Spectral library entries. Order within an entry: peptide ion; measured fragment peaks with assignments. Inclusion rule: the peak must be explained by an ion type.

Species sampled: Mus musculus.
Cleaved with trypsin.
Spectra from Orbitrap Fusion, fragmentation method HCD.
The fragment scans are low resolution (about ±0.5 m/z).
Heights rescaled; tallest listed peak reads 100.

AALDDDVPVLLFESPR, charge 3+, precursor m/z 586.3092
635.33: 100 = y5
748.42: 52 = y6
488.26: 51 = y4
861.44: 41 = y7
143.08: 41 = b2
636.31: 40 = y5 iso1
359.20: 30 = y3
255.14: 30 = y2-17
749.29: 30 = y6 iso1
399.26: 22 = b8^2
1057.63: 19 = y9
862.47: 19 = y7 iso1
1058.55: 16 = y9 iso1
Reliability: very high

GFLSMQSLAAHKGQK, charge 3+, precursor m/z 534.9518
643.56: 100 = y12^2
177.13: 92 = a2
700.07: 59 = y13^2
205.10: 39 = b2
600.06: 35 = y11^2
939.56: 34 = y9
120.21: 30 = immonium F
129.11: 28 = y1-18
739.46: 28 = y7
529.35: 20 = p-18^3
668.39: 19 = y6
940.54: 17 = y9 iso1
470.43: 16 = y9^2
147.11: 16 = y1
634.56: 16 = y12-18^2
460.34: 15 = y4
332.20: 15 = y3
597.33: 14 = y5
740.42: 13 = y7 iso1
852.55: 11 = y8
1067.62: 10 = y10
318.22: 7 = b3
443.26: 7 = y4-17
921.45: 7 = y9-18
1050.56: 7 = y10-17
853.48: 6 = y8 iso1
275.21: 6 = y2
1068.59: 6 = y10 iso1
1051.56: 3 = y10-17 iso1
1049.62: 2 = y10-18
1198.62: 2 = y11
1199.67: 1 = y11 iso1
Reliability: very high

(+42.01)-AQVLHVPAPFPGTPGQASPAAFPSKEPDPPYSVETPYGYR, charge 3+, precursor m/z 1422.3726
690.41: 100 = b6
591.32: 92 = b5
1428.70: 46 = y12
1419.48: 35 = b28^2
341.20: 29 = b3
691.38: 26 = b6 iso1
1429.70: 23 = y12 iso1
714.96: 21 = y12^2
454.22: 20 = b4
592.35: 17 = b5 iso1
1788.82: 14 = y34^2
1102.70: 14 = b10
1234.76: 12 = y22^2
1192.83: 12 = y34^3
1041.80: 11 = y18^2
242.08: 11 = b2
1313.82: 11 = y24^2
858.51: 10 = b8
1309.18: 10 = y37^3
1271.63: 10 = y36^3
1313.05: 8 = b26^2
655.40: 8 = y5
756.34: 8 = y6
563.32: 7 = a5
136.09: 7 = immonium Y
313.14: 7 = a3
1357.76: 6 = b13
455.11: 6 = b4 iso1
885.44: 6 = y7
1358.80: 5 = b13 iso1
859.45: 5 = b8 iso1
175.18: 5 = y1
867.48: 4 = y7-18
Reliability: very high